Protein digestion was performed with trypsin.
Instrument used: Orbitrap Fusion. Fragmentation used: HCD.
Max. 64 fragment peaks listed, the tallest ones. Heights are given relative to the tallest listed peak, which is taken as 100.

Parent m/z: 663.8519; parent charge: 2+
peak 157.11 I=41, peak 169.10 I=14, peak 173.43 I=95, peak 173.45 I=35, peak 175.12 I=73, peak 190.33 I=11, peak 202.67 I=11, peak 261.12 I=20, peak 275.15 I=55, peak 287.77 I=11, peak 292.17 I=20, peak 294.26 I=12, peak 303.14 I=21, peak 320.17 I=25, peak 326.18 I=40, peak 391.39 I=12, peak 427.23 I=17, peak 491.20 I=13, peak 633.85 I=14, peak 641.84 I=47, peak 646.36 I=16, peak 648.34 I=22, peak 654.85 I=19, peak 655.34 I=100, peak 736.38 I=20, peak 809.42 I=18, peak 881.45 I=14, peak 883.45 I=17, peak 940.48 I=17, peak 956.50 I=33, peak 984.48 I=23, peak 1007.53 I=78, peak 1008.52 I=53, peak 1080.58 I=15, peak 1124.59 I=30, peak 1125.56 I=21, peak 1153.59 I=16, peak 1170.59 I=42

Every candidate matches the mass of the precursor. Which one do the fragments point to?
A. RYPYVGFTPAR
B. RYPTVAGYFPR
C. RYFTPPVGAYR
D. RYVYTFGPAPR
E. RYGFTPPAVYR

Pick A, RYPYVGFTPAR. Ion matches (b and y): 8 for A, 5 for B, 4 for C, 5 for D and 4 for E.

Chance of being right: 0.99
Ion assignments:
y1-18 157.11
internal-PA 169.10
y1 175.12
internal-YP 261.12
a2 292.17
b2-17 303.14
b2 320.17
y3-17 326.18
y4-17 427.23
y6 648.34
p-18^2 654.85
p-17^2 655.34
b6 736.38
b7 883.45
a8 956.50
b8 984.48
y9 1007.53
y10 1170.59